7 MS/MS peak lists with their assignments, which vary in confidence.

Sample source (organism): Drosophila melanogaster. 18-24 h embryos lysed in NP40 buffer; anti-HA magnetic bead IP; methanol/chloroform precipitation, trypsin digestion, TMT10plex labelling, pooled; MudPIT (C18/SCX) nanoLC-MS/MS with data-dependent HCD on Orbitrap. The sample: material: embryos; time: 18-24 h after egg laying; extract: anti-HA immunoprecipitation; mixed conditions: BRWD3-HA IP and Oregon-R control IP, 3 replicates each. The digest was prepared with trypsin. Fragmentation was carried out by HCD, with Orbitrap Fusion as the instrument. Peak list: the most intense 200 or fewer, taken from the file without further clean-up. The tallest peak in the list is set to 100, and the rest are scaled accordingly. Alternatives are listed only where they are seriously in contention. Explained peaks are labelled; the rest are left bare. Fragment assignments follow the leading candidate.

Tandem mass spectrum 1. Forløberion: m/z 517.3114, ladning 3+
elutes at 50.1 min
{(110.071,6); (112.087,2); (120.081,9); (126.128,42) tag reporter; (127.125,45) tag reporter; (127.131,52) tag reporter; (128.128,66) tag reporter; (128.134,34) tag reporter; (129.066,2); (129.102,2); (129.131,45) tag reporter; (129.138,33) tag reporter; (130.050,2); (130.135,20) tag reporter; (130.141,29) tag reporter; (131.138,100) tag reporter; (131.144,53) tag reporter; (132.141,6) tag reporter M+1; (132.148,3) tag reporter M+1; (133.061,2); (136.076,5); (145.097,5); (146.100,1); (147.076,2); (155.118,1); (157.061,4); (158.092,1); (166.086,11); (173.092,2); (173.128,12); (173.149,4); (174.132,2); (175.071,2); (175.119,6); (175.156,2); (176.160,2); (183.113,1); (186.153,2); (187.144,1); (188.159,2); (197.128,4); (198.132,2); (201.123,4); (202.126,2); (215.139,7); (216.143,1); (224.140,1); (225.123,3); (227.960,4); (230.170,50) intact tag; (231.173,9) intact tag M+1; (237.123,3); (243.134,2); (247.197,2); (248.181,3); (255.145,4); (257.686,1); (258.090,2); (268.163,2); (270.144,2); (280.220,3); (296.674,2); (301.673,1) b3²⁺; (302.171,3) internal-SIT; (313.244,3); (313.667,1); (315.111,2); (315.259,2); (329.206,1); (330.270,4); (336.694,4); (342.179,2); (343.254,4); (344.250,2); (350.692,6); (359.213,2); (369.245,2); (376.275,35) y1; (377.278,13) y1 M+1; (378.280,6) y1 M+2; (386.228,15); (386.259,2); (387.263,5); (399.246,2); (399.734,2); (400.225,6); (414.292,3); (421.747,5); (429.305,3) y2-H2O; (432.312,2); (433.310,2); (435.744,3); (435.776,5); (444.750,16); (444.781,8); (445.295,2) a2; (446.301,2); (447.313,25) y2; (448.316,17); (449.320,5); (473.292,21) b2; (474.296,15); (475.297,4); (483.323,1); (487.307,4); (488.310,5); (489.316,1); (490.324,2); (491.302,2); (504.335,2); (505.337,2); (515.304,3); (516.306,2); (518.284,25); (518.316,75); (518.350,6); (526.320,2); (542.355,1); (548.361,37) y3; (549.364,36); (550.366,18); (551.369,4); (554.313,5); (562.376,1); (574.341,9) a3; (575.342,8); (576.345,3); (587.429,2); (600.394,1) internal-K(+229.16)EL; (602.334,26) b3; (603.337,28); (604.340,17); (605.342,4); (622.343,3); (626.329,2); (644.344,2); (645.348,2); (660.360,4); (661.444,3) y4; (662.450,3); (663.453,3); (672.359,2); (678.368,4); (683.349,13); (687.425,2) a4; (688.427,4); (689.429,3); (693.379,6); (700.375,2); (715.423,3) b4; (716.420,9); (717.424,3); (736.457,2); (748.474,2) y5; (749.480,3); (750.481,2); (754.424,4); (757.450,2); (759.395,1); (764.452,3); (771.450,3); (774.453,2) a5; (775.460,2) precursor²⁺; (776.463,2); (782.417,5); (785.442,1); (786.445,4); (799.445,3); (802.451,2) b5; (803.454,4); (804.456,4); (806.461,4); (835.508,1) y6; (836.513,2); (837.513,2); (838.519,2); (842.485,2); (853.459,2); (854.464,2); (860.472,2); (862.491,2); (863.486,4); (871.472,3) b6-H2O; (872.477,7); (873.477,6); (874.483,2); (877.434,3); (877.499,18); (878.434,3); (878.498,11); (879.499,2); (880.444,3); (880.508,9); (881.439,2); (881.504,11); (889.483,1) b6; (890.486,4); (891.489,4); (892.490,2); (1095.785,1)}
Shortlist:
1. DK(+229.16)ELSSITAK(+229.16) - 0.99

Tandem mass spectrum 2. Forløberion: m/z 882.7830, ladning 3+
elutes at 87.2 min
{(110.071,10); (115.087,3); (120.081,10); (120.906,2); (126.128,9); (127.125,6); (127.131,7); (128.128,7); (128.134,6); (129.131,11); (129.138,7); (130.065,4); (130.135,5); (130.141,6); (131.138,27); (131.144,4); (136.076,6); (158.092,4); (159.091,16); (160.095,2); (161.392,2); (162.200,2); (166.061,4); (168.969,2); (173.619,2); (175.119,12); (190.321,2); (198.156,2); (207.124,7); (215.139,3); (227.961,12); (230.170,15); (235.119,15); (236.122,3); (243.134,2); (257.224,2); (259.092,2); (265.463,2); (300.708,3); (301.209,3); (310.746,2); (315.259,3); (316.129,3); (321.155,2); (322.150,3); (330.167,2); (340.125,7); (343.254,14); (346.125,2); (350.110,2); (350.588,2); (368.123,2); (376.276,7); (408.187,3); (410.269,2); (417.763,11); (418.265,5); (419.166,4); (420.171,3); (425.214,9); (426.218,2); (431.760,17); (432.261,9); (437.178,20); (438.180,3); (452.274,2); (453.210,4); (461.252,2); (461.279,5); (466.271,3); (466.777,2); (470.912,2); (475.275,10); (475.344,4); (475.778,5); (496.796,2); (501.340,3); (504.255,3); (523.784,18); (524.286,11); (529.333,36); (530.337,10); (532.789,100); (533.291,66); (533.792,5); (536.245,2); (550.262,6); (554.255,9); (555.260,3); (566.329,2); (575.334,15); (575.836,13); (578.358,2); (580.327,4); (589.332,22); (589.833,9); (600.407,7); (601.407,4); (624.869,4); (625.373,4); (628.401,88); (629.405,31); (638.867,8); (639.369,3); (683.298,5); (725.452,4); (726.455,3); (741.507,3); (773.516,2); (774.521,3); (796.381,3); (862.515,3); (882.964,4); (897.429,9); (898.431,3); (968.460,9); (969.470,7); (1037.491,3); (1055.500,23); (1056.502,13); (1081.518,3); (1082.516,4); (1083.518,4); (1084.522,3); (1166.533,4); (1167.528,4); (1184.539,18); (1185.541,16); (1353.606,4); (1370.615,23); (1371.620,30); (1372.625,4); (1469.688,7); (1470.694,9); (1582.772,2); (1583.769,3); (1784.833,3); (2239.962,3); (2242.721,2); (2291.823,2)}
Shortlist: unidentified

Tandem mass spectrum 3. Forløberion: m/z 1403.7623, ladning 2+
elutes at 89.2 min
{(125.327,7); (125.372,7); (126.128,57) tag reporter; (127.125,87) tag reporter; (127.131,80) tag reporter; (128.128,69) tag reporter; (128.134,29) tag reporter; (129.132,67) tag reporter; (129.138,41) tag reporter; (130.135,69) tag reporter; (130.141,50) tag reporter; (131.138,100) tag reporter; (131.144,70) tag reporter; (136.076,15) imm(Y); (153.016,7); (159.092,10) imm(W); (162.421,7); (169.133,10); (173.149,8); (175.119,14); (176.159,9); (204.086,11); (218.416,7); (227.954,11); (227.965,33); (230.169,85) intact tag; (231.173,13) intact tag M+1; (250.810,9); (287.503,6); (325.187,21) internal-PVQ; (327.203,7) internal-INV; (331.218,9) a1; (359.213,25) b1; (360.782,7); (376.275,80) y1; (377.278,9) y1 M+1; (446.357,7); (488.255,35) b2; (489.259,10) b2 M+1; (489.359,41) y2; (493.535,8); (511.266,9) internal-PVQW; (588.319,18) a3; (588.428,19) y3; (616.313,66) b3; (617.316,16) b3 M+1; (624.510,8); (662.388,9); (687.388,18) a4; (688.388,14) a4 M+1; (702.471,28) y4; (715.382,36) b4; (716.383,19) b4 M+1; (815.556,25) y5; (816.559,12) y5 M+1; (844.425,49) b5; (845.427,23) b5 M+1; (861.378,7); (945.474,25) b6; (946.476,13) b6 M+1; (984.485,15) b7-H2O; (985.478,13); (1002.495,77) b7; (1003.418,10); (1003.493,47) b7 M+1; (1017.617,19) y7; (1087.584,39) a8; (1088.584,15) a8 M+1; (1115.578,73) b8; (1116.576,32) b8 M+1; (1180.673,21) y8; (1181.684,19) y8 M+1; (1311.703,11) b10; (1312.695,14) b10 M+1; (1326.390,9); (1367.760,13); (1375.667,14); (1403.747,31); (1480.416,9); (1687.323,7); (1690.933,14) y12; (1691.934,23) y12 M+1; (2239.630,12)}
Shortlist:
1. (+229.16)-EEQVETGLPVQWYSDINVIK(+229.16) via the M+1 peak - 0.99

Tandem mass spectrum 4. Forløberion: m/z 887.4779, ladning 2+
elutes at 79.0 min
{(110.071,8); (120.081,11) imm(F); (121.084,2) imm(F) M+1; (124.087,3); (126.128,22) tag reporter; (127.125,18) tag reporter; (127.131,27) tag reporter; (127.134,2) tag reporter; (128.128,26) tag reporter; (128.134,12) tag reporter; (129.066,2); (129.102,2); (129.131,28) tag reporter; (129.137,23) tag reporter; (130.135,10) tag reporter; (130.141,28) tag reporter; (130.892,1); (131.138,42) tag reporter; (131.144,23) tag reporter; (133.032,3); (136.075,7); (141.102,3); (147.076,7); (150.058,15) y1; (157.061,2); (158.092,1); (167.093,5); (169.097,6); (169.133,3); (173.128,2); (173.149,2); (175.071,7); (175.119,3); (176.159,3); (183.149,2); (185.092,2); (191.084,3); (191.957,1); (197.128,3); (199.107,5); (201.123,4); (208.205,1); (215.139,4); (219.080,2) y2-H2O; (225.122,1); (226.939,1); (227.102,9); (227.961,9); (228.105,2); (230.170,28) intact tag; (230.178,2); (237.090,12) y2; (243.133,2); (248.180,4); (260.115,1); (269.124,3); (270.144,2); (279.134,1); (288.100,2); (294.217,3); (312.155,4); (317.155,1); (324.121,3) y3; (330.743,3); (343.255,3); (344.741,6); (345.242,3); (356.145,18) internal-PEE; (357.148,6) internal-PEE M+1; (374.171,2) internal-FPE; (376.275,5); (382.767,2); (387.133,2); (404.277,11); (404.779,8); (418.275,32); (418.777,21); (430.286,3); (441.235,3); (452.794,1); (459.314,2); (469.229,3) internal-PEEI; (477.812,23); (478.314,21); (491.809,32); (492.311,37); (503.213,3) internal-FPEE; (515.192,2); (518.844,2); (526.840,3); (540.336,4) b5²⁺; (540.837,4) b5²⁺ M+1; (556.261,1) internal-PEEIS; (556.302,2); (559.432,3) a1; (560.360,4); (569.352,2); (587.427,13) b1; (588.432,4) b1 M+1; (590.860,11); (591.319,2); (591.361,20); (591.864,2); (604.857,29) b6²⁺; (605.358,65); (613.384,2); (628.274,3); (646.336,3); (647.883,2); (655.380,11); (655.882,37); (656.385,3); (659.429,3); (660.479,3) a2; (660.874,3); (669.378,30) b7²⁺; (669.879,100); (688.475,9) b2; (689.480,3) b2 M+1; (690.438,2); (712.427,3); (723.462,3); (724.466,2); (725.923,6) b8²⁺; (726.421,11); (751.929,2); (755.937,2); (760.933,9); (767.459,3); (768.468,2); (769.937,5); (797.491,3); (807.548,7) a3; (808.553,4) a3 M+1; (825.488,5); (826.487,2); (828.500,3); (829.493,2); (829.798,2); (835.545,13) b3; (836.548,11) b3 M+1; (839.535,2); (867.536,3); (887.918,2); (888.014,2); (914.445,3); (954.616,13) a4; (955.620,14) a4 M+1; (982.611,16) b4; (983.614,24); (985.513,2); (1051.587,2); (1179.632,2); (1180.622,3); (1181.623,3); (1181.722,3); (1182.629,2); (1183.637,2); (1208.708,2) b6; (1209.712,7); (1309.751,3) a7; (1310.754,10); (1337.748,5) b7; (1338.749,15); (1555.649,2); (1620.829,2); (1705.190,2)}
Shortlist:
1. (+229.16)-K(+229.16)TFFPEEISSM - 0.99

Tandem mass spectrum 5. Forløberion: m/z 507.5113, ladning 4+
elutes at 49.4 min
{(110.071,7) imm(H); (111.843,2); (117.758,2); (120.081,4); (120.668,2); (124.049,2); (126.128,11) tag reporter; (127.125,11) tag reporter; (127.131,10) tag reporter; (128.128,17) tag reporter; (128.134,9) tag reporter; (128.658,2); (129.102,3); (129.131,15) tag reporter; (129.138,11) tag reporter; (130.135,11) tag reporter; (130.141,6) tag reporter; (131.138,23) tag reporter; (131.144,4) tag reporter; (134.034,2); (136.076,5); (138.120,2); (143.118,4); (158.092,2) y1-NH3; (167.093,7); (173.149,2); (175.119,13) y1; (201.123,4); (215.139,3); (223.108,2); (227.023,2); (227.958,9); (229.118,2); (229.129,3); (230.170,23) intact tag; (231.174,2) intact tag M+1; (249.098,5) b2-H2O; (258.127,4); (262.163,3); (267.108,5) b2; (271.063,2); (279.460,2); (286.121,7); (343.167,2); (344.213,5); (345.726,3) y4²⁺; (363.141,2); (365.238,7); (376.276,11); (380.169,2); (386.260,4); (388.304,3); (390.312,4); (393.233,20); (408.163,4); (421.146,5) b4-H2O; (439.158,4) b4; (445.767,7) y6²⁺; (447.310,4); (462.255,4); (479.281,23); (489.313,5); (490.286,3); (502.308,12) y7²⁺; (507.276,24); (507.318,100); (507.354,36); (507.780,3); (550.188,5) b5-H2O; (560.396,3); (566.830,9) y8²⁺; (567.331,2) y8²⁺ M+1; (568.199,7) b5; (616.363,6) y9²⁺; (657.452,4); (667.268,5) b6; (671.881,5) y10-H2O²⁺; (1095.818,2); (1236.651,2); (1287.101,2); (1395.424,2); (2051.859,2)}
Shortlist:
1. EHGDEVEVELAETGK(+229.16)R - 0.99

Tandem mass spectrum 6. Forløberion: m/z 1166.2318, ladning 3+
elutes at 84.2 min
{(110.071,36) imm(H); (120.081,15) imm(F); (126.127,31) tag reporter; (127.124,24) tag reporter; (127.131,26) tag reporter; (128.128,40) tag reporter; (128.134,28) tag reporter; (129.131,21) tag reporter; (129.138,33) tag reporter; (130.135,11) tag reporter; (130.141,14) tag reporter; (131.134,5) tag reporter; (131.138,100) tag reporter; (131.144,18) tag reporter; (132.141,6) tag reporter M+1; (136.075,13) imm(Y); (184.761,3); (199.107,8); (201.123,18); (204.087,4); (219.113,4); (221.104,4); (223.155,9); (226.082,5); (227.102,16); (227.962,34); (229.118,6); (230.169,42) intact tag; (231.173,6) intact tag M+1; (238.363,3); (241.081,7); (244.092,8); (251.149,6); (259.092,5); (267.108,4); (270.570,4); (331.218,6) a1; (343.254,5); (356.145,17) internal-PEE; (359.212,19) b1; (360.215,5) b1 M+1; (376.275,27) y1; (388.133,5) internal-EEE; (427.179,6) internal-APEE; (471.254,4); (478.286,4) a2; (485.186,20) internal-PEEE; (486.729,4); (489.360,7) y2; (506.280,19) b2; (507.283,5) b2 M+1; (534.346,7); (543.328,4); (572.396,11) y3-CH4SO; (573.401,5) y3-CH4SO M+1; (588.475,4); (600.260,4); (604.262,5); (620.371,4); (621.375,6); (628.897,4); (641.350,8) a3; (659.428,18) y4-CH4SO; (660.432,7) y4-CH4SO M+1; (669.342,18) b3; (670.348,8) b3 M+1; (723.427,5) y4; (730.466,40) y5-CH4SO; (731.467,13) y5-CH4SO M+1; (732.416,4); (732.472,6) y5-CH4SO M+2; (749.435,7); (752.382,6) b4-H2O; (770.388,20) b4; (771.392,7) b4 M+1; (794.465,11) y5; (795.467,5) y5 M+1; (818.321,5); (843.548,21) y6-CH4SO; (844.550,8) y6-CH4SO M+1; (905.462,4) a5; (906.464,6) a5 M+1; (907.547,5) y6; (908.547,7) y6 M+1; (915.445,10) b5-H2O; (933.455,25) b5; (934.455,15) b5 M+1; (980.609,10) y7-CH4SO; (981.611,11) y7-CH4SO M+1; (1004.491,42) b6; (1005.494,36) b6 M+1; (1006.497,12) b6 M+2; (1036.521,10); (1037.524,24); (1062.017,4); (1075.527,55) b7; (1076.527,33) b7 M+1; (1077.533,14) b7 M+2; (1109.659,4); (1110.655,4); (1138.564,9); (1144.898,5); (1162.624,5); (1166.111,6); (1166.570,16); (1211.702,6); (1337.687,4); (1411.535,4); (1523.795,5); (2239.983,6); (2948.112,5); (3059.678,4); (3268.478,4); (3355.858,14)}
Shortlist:
1. (+229.16)-EFYTYAAPEEEFADQEATEHIASM(+15.99)LK(+229.16) via the M+2 peak - 0.90

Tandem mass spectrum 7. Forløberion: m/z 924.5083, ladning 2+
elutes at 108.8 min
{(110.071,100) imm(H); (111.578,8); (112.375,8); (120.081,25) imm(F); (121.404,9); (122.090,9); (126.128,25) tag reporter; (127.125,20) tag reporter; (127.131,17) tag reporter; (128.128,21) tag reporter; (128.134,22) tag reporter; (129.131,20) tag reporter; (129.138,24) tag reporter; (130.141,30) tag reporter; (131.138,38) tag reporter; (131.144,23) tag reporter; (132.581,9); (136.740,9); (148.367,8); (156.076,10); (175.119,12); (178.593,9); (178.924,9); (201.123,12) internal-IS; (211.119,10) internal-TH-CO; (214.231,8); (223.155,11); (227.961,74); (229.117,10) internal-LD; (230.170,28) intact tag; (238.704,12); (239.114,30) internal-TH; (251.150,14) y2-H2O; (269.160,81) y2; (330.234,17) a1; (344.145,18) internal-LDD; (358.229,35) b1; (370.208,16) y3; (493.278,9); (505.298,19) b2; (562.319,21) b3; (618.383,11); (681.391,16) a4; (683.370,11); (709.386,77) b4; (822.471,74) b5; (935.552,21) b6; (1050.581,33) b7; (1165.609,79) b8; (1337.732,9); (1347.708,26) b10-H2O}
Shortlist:
1. (+229.16)-QFGFILDDISLTHL - 0.99